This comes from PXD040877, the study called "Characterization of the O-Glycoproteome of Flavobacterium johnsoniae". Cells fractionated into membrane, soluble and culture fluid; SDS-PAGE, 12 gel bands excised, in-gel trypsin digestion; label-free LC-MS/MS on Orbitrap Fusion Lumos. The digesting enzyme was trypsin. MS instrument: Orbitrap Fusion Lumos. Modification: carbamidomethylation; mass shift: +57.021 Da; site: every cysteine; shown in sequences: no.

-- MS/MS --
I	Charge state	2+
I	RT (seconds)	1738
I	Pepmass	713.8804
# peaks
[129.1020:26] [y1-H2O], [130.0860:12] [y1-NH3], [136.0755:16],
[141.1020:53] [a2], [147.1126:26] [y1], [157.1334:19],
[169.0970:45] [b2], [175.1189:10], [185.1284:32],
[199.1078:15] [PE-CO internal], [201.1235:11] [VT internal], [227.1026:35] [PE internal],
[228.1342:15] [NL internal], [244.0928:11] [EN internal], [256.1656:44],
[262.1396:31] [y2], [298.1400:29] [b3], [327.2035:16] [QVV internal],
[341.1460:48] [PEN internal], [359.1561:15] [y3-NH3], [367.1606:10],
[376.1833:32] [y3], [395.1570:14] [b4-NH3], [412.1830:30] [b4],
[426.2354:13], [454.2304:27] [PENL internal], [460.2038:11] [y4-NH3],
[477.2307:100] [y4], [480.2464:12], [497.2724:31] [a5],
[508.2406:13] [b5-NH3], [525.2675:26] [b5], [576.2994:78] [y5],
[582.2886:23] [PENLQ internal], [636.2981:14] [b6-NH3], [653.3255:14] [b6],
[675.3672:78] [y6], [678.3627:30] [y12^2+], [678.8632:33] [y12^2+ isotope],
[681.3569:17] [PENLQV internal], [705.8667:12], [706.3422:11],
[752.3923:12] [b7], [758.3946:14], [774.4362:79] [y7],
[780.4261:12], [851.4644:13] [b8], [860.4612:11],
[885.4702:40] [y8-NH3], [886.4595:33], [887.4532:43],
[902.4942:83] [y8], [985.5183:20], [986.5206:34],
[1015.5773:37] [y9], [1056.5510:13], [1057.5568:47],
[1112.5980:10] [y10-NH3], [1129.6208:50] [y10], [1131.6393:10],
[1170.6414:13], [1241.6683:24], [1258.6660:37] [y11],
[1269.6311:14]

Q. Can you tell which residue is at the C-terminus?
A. K, lysine.

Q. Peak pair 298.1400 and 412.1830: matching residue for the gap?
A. The observed gap, 114.0430, agrees with the residue mass of asparagine (N), 114.0429.

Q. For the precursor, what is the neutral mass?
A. With 1.00728 as the proton mass, (m/z − 1.00728) × 2 = 1425.746 Da.

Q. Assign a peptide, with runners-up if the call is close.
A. APENLQVVVTNDK
ID confidence: firm
Looks chimeric with: AIALAVQNNQNLR (2+), giving 175.1189: y1; 185.1284: b2; 256.1656: b3; 758.3946: y6; 985.5183: y8; 1056.5510: y9